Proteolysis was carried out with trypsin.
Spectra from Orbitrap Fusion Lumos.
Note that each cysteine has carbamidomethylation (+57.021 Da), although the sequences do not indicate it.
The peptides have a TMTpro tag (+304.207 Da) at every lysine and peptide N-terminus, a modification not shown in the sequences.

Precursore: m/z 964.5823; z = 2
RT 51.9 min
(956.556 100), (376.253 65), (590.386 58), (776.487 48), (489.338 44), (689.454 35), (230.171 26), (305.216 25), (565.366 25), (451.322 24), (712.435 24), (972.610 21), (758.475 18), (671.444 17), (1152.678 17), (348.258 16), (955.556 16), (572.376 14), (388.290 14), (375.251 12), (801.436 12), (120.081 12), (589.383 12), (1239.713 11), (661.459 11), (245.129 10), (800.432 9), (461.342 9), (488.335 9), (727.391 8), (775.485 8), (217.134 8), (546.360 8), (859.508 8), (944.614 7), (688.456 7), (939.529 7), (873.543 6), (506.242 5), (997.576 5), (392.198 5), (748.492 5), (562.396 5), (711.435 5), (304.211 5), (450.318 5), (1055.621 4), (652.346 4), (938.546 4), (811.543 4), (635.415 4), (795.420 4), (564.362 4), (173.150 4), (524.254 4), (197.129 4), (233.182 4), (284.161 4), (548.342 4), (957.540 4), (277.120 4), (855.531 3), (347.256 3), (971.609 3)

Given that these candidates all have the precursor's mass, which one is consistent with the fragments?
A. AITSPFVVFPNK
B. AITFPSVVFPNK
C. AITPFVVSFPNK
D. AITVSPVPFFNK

D
Tally of matched b and y ions: 5 for A, 5 for B, 5 for C and 15 for D.

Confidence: high
Annotated peaks: 451.322 is y_1; 565.366 is y_2; 712.435 is y_3; 859.508 is y_4; 956.556 is y_5; 1055.621 is y_6; 1152.678 is y_7; 1239.713 is y_8; 376.253 is b_1; 489.338 is b_2; 590.386 is b_3; 689.454 is b_4; 776.487 is b_5; 873.543 is b_6; 972.610 is b_7; 548.342 is y_2-NH3; 939.529 is y_5-NH3; 572.376 is b_3-H2O; 671.444 is b_4-H2O; 758.475 is b_5-H2O; 855.531 is b_6-H2O; 348.258 is a_1; 461.342 is a_2; 562.396 is a_3; 661.459 is a_4; 748.492 is a_5; 944.614 is a_7; 197.129 is internal PV; 217.134 is internal PF-CO; 245.129 is internal PF; 284.161 is internal VSP; 392.198 is internal PFF; 506.242 is internal PFFN; 120.081 is imm(F); 305.216 is whole tag